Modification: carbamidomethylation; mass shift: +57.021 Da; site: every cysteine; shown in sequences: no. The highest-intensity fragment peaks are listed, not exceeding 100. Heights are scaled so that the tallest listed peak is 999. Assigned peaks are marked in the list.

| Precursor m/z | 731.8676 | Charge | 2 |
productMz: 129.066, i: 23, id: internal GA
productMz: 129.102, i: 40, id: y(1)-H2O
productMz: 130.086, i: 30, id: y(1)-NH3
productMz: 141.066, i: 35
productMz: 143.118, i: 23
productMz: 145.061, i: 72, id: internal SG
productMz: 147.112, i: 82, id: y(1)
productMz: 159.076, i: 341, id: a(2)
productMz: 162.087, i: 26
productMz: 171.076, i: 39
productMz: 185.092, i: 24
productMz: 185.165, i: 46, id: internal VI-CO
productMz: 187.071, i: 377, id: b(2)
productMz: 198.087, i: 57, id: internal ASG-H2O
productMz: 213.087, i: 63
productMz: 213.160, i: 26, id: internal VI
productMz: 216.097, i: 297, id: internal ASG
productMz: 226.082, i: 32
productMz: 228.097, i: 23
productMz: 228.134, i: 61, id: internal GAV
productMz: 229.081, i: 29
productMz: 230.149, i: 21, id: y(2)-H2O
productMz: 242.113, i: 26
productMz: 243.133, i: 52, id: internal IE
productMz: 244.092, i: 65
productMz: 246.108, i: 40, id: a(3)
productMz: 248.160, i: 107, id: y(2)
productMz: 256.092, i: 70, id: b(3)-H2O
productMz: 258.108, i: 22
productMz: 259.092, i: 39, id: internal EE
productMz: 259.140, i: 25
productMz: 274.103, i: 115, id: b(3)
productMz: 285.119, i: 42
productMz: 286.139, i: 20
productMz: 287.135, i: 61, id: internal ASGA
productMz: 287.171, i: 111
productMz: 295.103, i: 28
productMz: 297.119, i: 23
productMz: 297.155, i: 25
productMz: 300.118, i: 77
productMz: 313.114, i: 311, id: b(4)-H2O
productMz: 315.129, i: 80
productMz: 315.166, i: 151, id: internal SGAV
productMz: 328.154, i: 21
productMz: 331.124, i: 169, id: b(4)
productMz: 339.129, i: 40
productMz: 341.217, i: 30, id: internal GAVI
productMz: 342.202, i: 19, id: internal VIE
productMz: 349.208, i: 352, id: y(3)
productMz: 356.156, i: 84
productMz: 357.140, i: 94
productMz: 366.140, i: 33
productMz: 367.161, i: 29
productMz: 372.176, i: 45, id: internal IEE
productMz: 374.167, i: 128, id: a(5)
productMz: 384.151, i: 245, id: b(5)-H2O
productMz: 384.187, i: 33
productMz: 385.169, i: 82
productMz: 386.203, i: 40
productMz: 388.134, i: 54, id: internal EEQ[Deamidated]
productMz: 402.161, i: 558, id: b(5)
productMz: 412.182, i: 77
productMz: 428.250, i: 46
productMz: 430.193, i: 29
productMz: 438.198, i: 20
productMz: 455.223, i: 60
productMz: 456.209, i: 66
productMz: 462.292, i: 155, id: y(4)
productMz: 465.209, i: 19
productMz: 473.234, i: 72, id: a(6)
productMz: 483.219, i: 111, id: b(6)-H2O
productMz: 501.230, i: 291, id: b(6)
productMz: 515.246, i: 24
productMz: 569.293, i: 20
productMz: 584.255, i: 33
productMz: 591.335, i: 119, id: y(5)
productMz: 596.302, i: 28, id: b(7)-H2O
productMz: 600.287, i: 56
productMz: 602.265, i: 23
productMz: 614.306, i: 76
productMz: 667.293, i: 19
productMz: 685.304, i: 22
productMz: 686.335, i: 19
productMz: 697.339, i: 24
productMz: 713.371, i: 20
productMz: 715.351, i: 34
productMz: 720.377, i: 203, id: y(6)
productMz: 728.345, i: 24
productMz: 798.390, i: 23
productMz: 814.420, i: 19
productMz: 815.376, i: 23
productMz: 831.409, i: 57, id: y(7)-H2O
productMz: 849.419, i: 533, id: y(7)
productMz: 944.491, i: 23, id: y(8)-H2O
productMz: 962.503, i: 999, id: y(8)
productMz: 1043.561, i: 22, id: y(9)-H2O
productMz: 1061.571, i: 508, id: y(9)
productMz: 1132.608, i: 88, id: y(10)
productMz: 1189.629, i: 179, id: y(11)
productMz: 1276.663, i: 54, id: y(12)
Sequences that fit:
#1 DASGAVIEEQ[Deamidated]ITTK (confidence 0.99)
Mods: deamidation on Q10; Theoretical neutral mass: 1461.7199 Da; Error: +0.5 ppm; Neutral mass: 1461.721 Da

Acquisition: Sample details: material: biological traces on historical clothing; extract: SDS-PAGE single band, trypsin digest. Digest: trypsin. The data come from Orbitrap Astral.